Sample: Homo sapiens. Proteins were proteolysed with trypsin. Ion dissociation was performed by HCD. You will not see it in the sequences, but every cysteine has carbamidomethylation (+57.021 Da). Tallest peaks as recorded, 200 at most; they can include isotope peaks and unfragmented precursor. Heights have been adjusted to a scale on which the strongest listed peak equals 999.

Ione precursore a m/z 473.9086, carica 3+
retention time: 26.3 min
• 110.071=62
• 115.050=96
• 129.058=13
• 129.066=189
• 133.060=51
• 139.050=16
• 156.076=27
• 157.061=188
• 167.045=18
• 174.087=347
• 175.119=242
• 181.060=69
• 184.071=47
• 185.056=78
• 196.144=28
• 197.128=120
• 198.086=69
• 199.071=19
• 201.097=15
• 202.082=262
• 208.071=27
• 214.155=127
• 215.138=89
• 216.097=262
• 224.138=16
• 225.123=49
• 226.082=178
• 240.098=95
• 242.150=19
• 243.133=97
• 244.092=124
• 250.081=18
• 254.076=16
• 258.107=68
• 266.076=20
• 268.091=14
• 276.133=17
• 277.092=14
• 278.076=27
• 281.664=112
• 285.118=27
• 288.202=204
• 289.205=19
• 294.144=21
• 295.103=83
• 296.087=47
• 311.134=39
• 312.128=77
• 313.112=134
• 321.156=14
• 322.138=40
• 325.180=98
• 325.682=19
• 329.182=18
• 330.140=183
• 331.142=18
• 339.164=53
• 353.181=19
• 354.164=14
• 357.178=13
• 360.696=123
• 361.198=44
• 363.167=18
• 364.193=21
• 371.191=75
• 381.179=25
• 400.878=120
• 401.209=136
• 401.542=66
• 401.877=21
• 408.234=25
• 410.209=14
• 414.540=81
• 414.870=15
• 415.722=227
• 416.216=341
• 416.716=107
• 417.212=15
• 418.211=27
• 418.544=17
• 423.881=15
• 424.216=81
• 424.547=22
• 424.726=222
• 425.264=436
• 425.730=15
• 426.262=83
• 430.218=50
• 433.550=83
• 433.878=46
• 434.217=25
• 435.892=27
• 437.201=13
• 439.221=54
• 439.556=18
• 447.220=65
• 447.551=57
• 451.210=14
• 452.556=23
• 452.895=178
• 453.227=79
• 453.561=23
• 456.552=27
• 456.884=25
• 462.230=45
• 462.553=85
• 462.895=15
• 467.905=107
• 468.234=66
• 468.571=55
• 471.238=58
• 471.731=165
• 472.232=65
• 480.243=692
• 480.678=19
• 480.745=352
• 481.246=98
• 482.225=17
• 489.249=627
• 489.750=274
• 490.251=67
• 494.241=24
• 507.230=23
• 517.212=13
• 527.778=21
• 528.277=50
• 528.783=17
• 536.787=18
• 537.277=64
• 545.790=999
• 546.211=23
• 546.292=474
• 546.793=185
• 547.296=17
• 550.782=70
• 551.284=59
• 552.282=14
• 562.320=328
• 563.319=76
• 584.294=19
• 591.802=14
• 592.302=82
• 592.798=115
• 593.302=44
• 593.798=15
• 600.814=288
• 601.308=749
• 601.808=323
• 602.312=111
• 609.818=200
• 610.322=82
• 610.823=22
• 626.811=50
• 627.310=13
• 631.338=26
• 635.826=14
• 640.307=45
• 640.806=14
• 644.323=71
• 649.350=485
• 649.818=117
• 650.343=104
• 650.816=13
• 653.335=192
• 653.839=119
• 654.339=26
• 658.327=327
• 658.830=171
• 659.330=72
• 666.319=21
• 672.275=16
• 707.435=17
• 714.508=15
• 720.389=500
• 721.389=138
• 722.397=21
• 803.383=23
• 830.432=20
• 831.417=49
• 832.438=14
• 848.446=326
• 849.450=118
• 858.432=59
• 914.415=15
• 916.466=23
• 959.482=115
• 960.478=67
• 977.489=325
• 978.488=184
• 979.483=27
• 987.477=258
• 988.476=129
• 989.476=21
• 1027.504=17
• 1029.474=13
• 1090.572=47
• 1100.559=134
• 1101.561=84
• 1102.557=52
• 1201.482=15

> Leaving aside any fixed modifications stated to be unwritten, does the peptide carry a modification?
No, nothing to report.

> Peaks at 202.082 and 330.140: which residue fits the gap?
Spacing 128.058 -> glutamine (Q), residue mass 128.059.

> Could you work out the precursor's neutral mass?
1418.704 Da = 3 × (m/z − 1.00728).

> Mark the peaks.
  110.071 imm. H
  174.087 a2+
  175.119 y1+
  184.071 b2-H2O+
  185.056 b2-NH3+
  198.086 internal-SQ-H2O
  202.082 b2+
  214.155 internal-QI-CO
  215.138 internal-IE-CO
  216.097 internal-SQ
  225.123 internal-IE-H2O
  240.098 internal-EQ-H2O
  242.150 internal-QI
  243.133 internal-IE
  258.107 internal-EQ
  281.664 y4++
  288.202 y2+
  289.205 y2+ isotope
  312.128 b3-H2O+
  313.112 b3-NH3+
  325.180 y5++
  325.682 y5++ isotope
  329.182 internal-SQI
  330.140 b3+
  331.142 b3+ isotope
  353.181 internal-QIE-H2O
  360.696 y6++
  361.198 y6++ isotope
  364.193 y9+++
  371.191 internal-QIE
  408.234 y3-NH3+
  415.722 y7-H2O++
  416.216 y7-NH3++
  416.716 y7-NH3++ isotope
  424.726 y7++
  425.264 y3+
  435.892 y11+++
  467.905 precursor-H2O+++
  468.234 precursor-NH3+++
  468.571 precursor-NH3+++ isotope
  480.243 y8-H2O++
  480.745 y8-H2O++ isotope
  481.246 y8-H2O++ 2nd isotope
  489.249 y8++
  489.750 y8++ isotope
  490.251 y8++ 2nd isotope
  536.787 y9-H2O++
  537.277 y9-NH3++
  545.790 y9++
  546.292 y9++ isotope
  546.793 y9++ 2nd isotope
  547.296 y9++ 3rd isotope
  562.320 y4+
  563.319 y4+ isotope
  600.814 y10-H2O++
  601.308 y10-NH3++
  601.808 y10-NH3++ isotope
  602.312 y10-NH3++ 2nd isotope
  609.818 y10++
  610.322 y10++ isotope
  610.823 y10++ 2nd isotope
  631.338 y5-H2O+
  649.350 y5+
  653.335 y11++
  653.839 y11++ isotope
  654.339 y11++ 2nd isotope
  720.389 y6+
  721.389 y6+ isotope
  722.397 y6+ 2nd isotope
  830.432 y7-H2O+
  831.417 y7-NH3+
  848.446 y7+
  849.450 y7+ isotope
  959.482 y8-H2O+
  960.478 y8-H2O+ isotope
  977.489 y8+
  978.488 y8+ isotope
  979.483 y8+ 2nd isotope
  1090.572 y9+

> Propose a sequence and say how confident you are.
NSQIEQASHHLR [very high, 99%]